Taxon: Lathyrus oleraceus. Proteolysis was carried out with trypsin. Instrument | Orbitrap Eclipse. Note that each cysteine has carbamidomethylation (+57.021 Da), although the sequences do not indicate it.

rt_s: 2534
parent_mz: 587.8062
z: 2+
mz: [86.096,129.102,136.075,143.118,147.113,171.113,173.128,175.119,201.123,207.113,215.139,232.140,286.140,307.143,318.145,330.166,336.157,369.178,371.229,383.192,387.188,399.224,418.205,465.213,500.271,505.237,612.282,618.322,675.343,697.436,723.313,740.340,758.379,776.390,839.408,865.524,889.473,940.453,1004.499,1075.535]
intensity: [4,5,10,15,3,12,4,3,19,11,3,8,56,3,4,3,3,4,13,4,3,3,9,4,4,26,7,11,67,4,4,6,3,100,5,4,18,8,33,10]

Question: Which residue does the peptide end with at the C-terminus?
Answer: The residue is arginine (R).

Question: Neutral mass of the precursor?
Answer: 1173.598 Da, the result of (m/z minus 1.00728) times 2.

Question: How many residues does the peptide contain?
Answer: The peptide has 12 residues.

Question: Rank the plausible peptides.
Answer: VADITGLSGEGR, probability 99%

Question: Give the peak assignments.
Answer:
imm. L/I 86.096
a2 143.118
b2 171.113
internal LS-28 173.128
y1 175.119
internal LS 201.123
internal IT 215.139
y2 232.140
b3 286.140
internal DIT 330.166
a4 371.229
internal DITG 387.188
b4 399.224
y4 418.205
b5 500.271
y5 505.237
y6 618.322
y7 675.343
y8-18 758.379
y8 776.390
y9 889.473
y10 1004.499
y11 1075.535
Likely co-fragmented peptide: AYTVQFGTCK, 2+, precursor 587.78. Ions: y1 147.113, y2 307.143, b3 336.157, y4 465.213, y5 612.282, y6 740.340, y7 839.408, y8 940.453